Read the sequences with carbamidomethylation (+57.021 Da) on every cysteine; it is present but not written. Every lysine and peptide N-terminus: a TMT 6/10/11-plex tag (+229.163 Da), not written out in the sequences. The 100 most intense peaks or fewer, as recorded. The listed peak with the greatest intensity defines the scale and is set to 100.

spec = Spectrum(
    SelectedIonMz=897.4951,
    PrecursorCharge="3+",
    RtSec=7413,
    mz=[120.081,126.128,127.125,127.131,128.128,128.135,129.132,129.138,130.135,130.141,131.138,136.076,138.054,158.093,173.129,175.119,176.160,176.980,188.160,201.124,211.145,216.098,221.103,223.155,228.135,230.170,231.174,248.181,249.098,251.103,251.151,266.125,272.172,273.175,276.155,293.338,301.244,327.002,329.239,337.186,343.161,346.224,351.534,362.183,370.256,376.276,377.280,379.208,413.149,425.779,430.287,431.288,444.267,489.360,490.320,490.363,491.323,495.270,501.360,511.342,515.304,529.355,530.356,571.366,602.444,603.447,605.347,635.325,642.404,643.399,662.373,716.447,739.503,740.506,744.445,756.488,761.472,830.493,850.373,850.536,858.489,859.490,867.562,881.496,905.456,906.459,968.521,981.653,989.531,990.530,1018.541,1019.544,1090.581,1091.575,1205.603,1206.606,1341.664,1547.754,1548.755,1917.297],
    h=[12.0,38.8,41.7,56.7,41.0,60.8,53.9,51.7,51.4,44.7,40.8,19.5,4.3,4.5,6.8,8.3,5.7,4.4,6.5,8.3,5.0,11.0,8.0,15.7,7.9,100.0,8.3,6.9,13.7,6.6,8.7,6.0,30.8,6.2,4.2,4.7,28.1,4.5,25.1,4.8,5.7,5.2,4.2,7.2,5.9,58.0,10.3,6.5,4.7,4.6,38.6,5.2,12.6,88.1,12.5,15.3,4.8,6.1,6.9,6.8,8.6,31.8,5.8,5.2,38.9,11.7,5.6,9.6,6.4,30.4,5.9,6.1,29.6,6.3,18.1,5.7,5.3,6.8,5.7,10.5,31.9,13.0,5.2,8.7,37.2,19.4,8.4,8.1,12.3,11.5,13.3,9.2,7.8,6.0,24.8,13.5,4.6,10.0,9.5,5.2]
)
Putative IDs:
1. VTVNTNMTDLNDYLQHILK [99%]
Chemical formula: C113[13C]8H198N28[15N]2O36S; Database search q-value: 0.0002; Observed mass: 2689.463 Da
Peak annotations: reporter ion = 126.13, reporter ion = 127.13, reporter ion = 127.13, reporter ion = 128.13, reporter ion = 128.14, reporter ion = 129.13, reporter ion = 129.14, reporter ion = 130.14, reporter ion = 130.14, reporter ion = 131.14, imm Y = 136.08, internal TV-CO = 173.13, internal TV = 201.12, internal NT = 216.10, internal HI-CO = 223.16, internal LN = 228.14, whole tag = 230.17, whole tag 13C = 231.17, internal HI = 251.15, internal QH = 266.13, a1 = 301.24, b1 = 329.24, internal DLN = 343.16, y4(2+) = 370.26, y1 = 376.28, y1 13C = 377.28, internal LQH = 379.21, b2 = 430.29, b2 13C = 431.29, y2 = 489.36, y2 13C = 490.36, a3 = 501.36, b3-H2O = 511.34, b3 = 529.36, b3 13C = 530.36, y3 = 602.44, y3 13C = 603.45, b4 = 643.40, a5 = 716.45, y4 = 739.50, y4 13C = 740.51, b5 = 744.45, a6 = 830.49, y5-NH3 = 850.54, b6 = 858.49, b6 13C = 859.49, y5 = 867.56, b7 = 989.53, b7 13C = 990.53, b8 = 1090.58, b8 13C = 1091.58, b9 = 1205.60, b9 13C = 1206.61, b12 = 1547.75, b12 13C = 1548.76

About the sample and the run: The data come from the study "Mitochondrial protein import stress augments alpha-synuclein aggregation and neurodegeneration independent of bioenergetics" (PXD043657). Organism of origin: Mus musculus. Sample details: material: spinal cord, Triton X-100 insoluble fraction; extract: 0.5% Triton X-100 insoluble fraction. Protease for the digest: trypsin. MS/MS acquired on Orbitrap Fusion Lumos.